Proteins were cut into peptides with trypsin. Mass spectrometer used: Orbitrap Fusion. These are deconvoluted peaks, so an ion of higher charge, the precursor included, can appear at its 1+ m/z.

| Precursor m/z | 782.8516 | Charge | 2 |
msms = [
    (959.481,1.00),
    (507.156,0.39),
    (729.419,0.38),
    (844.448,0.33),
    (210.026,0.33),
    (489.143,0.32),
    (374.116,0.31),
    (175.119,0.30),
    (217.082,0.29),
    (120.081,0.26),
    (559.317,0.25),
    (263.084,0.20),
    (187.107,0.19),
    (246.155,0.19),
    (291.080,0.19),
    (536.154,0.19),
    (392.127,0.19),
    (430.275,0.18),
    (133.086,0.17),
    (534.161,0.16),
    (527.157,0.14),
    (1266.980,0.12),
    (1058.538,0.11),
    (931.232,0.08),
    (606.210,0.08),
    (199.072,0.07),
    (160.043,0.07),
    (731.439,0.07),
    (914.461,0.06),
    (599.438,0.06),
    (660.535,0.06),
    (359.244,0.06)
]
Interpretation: C[Pyro-carbamidomethyl]FTDVDDGIEALAR
How sure: 75%
Alternative assignments: anything else - 25%
Observed mass: 1563.689 Da
Interpreted peaks: imm(F) = 120.081, y(1) = 175.119, internal TD-18 = 199.072, internal TD = 217.082, y(2) = 246.155, a(2) = 263.084, b(2) = 291.080, y(3) = 359.244, b(3)-18 = 374.116, b(3) = 392.127, y(4) = 430.275, b(4)-18 = 489.143, b(4) = 507.156, y(5) = 559.317, y(7) = 729.419, y(8) = 844.448, y(9) = 959.481, y(10) = 1058.538